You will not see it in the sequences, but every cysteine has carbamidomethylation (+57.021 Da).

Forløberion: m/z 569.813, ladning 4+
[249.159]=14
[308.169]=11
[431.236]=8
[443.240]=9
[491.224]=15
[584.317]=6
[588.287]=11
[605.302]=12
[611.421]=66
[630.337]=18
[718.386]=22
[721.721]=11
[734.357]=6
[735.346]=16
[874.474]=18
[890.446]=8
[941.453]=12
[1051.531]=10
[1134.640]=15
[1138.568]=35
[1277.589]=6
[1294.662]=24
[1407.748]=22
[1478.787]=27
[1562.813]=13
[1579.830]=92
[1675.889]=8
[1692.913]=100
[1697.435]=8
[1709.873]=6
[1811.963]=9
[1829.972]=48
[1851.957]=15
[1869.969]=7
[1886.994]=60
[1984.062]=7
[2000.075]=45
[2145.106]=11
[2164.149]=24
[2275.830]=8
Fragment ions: 611.421 y5+, 1134.640 y9+, 1294.662 y10+ +C, 1407.748 y11+ +L, 1478.787 y12+ +A, 1579.830 y13+ +T, 1692.913 y14+ +L, 1829.972 y15+ +H, 1886.994 y16+ +G, 2000.075 y17+ +I, 721.721 y18+++ +Y, 584.317 b5+, 588.287 b15+++, 1562.813 y13-NH3+, 1675.889 y14-NH3+, 1811.963 y15-H2O+, 1869.969 y16-NH3+, 249.159 a2+, 308.169 IGH internal
Matches: {"LYIGHLTALCHDRDPLILR": 0.99}
Elemental formula: C102H166N30O27S; Calculated monoisotopic mass: 2275.2259 Da; Explained intensity: 68%; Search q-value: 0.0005; Source protein: ELKS/Rab6-interacting/CAST family member 1 (Erc1, Q99MI1); Residues: 1029-1047; Protein's organism: Mus musculus

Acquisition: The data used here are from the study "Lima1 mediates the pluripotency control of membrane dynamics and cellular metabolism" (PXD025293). Derived from Mus musculus. The sample: treatment: proximity-dependent biotinylation of Lima1 interactors; extract: anti-biotin antibody enrichment of biotinylated peptides. The protease used was trypsin. The peptides were measured on timsTOF Pro. These are deconvoluted peaks, so an ion of higher charge, the precursor included, can appear at its 1+ m/z.